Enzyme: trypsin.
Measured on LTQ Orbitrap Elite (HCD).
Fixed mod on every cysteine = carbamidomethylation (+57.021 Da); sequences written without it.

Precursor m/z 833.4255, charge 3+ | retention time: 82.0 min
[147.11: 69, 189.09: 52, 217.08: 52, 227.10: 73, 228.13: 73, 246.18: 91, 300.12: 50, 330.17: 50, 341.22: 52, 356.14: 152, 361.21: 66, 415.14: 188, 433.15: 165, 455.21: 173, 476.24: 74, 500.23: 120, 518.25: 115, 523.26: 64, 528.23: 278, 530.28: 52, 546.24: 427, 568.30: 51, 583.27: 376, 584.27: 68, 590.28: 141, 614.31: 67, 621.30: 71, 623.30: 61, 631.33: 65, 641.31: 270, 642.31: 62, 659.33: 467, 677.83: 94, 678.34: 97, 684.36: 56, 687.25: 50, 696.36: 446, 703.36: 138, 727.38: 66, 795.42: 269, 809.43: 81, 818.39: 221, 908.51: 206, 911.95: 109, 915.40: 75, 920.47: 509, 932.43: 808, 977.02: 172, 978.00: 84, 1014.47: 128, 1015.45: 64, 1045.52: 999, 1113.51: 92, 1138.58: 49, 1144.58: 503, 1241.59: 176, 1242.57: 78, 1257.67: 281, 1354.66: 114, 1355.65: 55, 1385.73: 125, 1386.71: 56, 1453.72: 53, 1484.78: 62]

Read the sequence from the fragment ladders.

Given a precursor m/z of 833.4255 and a charge of 3+, the neutral mass equals 2497.255 Da.

With water plus a proton (19.018) as the starting point, the y ladder from the C-terminus reads:
y1 147.11: +128.09 = K
y2 246.18: +99.07 = V
y3 361.21: +115.03 = D
y4 476.24: +115.03 = D
y5 590.28: +114.04 = N
y6 703.36: +113.08 = L/I
y7 818.39: +115.03 = D
y8 932.43: +114.04 = N
y9 1045.52: +113.09 = L/I
y10 1144.58: +99.06 = V
y11 1257.67: +113.09 = L/I
y12 1385.73: +128.06 = Q
Whole peptide (MH+) minus the last y ion: 1112.53 = an unread stretch

b series, read from the N-terminus, starting from a proton (1.007):
b2 217.08: +216.07 = a gap that fits D + T, or E + S (order open)
b4 433.15: +216.07 = a gap that fits D + T, or E + S (order open)
b5 546.24: +113.09 = L/I
b6 659.33: +113.09 = L/I
b(n) 1014.47: +355.14 = an unread stretch
b(n) 1241.59: +227.12 = a gap that fits A + R, or L/I + N, or Q + V (order open)
b(n) 1354.66: +113.07 = L/I

b 1014.47 plus y 1385.73 differs from the neutral mass plus two protons by 99.07 = V

These steps get as far as [216.07][216.07]LL[355.14]VQLVLNDLNDDVK, leaving the gaps open. Leu and Ile weigh the same, so both are written L.

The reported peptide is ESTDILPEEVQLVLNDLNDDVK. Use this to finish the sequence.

Gap 216.07 -> ES (216.075)
Gap 216.07 -> TD (216.075)
Gap 355.14 -> PEE (355.138)
Peptide mass: 2497.244 Da (calculated).

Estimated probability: 99%
Fragment ions:
ion	m/z
y1 +K	147.11
y2 +V	246.18
y3 +D	361.21
y4 +D	476.24
y5 +N	590.28
y6 +L	703.36
y7 +D	818.39
y8 +N	932.43
y9 +L	1045.52
y9^2+	523.26
y10 +V	1144.58
y11 +L	1257.67
y12 +Q	1385.73
y13 +V	1484.78
y16^2+ +PEE	920.47
y17^2+ +L	977.02
b2 +ES	217.08
b4 +TD	433.15
b5 +I	546.24
b6 +L	659.33
b9 +PEE	1014.47
b10 +V	1113.51
b11 +Q	1241.59
b12 +L	1354.66
y8-17	915.40
y12-18^2+	684.36
y16-17^2+	911.95
b3-18	300.12
b4-18	415.14
b5-18	528.23
b6-18	641.31
a2	189.09
a5	518.25
a6	631.33
int. PE	227.10
int. VQ	228.13
int. TDI	330.17
int. VQL	341.22
int. PEE	356.14
int. PEEV	455.21
int. PEEVQ	583.27
int. PEEVQL	696.36